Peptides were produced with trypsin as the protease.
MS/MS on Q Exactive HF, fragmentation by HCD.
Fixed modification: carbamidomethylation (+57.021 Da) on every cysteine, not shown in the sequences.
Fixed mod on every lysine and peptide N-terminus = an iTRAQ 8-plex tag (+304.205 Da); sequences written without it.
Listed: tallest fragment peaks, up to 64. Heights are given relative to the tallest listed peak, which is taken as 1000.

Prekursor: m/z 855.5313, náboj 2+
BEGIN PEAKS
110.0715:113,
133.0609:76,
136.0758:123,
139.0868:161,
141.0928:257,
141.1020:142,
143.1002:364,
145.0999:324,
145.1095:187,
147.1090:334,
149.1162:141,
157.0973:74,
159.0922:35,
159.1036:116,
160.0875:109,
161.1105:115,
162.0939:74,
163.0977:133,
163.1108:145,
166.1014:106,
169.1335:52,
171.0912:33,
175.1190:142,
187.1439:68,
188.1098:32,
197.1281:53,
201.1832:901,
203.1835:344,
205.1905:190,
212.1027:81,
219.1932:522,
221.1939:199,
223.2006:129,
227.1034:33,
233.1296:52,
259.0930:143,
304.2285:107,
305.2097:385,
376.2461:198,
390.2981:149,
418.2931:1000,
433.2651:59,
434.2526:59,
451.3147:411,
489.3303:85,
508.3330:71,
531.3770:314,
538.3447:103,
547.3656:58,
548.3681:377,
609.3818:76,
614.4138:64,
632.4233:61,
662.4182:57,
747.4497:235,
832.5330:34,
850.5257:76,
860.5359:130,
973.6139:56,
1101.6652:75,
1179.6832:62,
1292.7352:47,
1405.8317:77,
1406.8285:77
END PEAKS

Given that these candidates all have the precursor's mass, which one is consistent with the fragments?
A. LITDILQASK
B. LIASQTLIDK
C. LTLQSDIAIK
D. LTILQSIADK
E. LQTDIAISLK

Answer: A (LITDILQASK). Per candidate, the matched b and y ions number 12 for A, 4 for B, 3 for C, 3 for D and 2 for E.

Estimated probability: 99%
Peaks accounted for:
- b1, 418.2931
- y1, 451.3147
- cleaved tag, 305.2097
- b2, 531.3770
- b4, 747.4497
- a1, 390.2981
- b5, 860.5359
- y2, 538.3447
- y5, 850.5257
- y3, 609.3818
- b7, 1101.6652
- b3-18, 614.4138
- y8, 1179.6832
- b3, 632.4233
- b6, 973.6139
- a5, 832.5330